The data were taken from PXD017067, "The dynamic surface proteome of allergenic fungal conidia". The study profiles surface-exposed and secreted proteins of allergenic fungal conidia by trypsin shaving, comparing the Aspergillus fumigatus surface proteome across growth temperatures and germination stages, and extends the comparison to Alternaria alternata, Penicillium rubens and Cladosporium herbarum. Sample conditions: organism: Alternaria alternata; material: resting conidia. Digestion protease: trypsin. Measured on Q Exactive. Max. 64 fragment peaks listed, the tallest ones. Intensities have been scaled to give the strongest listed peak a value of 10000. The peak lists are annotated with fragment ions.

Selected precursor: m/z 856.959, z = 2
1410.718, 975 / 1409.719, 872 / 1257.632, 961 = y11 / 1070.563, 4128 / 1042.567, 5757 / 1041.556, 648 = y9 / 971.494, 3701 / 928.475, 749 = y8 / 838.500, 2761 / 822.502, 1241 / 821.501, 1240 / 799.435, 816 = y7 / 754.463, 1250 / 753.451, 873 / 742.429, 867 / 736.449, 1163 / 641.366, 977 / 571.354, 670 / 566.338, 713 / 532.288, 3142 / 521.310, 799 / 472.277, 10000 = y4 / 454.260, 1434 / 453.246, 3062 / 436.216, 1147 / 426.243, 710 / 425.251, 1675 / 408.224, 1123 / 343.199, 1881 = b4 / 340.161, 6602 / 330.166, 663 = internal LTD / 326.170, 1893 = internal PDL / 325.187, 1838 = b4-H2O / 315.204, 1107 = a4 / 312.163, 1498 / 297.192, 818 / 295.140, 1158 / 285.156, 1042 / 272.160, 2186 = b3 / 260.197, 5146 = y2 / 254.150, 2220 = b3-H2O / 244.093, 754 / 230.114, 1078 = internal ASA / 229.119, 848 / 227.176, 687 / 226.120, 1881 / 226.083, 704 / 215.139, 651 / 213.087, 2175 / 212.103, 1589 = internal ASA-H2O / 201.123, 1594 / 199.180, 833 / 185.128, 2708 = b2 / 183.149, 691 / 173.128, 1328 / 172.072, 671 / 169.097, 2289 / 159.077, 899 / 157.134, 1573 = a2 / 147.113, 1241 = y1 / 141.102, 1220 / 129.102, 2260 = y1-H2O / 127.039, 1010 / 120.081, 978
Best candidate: IASALTDLENNVPDLK (confidence 99%)
Modifications: none | Cleavages seen: 10 of 15 | Termini: one end was not made by the enzyme | Order not fixed by the main ion series: I1-A2, T6-D7, N10-V12, P13-D14